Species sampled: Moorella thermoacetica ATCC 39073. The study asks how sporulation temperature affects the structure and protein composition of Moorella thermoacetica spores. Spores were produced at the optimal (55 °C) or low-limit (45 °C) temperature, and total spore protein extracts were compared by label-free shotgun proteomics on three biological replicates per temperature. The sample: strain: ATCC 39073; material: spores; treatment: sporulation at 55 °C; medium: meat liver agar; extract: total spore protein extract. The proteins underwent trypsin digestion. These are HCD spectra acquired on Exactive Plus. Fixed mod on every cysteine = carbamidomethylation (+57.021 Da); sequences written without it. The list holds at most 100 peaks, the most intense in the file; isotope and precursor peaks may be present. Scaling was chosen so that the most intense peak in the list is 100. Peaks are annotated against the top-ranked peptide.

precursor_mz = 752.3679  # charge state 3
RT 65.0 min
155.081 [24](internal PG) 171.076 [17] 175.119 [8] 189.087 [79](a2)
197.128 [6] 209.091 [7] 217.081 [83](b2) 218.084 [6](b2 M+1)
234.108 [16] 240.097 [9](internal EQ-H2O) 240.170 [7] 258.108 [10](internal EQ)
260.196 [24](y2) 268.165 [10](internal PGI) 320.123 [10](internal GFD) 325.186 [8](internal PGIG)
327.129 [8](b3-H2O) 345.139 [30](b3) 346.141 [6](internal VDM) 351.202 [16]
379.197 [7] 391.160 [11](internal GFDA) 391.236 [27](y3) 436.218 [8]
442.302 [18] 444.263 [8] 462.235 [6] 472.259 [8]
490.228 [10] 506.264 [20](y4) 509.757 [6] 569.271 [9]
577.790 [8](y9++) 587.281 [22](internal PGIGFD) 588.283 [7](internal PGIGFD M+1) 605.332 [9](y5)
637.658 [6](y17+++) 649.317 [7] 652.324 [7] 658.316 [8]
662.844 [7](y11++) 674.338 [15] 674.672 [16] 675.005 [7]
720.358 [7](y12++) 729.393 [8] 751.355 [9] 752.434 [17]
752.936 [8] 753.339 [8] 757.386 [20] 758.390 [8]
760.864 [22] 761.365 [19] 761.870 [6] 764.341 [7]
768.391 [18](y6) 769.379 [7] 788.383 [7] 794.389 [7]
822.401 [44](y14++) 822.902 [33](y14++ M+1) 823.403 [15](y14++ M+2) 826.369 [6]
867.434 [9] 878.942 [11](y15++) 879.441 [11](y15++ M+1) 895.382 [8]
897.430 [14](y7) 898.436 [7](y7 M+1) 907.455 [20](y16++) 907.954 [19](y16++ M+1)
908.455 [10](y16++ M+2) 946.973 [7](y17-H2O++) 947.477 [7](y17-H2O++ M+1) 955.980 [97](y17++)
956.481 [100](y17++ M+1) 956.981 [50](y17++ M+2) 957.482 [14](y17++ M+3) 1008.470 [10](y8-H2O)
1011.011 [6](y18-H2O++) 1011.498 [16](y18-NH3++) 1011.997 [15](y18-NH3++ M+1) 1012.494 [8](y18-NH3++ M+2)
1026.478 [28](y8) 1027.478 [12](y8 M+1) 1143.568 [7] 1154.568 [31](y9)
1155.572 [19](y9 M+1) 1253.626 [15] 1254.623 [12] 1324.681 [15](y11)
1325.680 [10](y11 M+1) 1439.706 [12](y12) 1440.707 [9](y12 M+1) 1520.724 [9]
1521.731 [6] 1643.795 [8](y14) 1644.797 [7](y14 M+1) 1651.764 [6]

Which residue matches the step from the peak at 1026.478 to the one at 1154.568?
The match is lysine (K): gap 128.090, residue mass 128.095.

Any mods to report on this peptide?
No modifications to list.

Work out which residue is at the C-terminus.
K (lysine).

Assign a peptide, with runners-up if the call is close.
SEQPGIGFDAVKEEYVDMIK, confident